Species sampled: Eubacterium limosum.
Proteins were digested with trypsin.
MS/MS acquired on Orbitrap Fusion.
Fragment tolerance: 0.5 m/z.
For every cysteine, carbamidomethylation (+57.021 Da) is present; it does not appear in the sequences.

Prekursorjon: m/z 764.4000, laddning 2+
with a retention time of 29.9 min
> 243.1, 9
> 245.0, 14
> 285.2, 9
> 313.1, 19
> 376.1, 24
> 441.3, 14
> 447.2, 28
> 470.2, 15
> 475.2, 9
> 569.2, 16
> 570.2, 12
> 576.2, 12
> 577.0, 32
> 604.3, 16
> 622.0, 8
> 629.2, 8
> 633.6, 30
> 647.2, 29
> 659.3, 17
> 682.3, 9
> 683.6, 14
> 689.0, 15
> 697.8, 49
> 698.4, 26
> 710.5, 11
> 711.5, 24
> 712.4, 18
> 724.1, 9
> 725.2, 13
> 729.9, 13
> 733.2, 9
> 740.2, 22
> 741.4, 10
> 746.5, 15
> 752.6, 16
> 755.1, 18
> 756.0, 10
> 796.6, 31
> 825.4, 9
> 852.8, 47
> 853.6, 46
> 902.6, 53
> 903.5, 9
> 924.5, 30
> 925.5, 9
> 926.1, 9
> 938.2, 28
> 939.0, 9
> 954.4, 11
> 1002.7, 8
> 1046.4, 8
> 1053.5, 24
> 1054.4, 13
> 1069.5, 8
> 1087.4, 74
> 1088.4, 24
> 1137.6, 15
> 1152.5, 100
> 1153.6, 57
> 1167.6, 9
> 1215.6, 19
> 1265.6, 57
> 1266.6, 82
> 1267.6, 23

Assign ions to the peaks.
376.1 y3 +LED, 475.2 y4 +V, 604.3 y5 +E, 1087.4 y10, 1215.6 y11 +K, 313.1 b4, 441.3 b5 +K, 924.5 b10, 1053.5 b11 +E, 1152.5 b12 +V, 577.0 b12^2+, 1265.6 b13 +L, 633.6 b13^2+, 697.8 b14^2+ +E, 245.0 y2-18, 285.2 a4, 682.3 a8, 925.5 b10 isotope, 1054.4 b11 isotope, 1088.4 y10 isotope, 1153.6 b12 isotope

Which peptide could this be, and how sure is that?
GGVVKPGDTIEVLED, 99%

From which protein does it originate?
MOSC domain-containing protein (PTZ04_00465, A0ABT5UJS3), residues 132 to 146 (other genes whose proteins hold it: 2).

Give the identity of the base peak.
m/z 1152.5 represents b12, namely the first 12 residues (GGVVKPGDTIEV), charge 1+.

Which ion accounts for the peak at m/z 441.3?
m/z 441.3 is labelled b5, which refers to the first 5 residues (GGVVK), charge 1+.